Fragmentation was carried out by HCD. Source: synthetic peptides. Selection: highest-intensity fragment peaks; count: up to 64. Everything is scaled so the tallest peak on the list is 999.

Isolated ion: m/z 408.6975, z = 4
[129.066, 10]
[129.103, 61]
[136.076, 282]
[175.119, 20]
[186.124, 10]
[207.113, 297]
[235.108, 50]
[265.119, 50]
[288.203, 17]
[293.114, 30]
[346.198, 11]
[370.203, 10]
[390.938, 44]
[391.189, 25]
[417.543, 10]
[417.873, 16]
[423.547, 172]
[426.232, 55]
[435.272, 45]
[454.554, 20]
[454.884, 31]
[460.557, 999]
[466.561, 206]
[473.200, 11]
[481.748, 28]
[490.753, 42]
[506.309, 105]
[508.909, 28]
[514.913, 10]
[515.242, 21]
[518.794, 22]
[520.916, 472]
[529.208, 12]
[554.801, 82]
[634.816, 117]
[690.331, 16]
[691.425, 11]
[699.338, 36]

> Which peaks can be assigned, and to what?
- Y immonium, 136.076
- y1, 175.119
- int GK, 186.124
- a2, 207.113
- b2, 235.108
- int YE-CO, 265.119
- y2, 288.203
- int YE, 293.114
- y9+++, 370.203
- y12++++, 390.938
- y12++++ isotope, 391.189
- y10+++, 423.547
- y7++, 426.232
- y3, 435.272
- y11+++, 466.561
- y8-H2O++, 481.748
- y8++, 490.753
- y4, 506.309
- y12+++, 520.916
- y9++, 554.801
- y10++, 634.816
- y11-H2O++, 690.331
- y6, 691.425
- y11++, 699.338

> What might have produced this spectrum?
1. AYEC(cam)KEC(cam)GKAFIR: high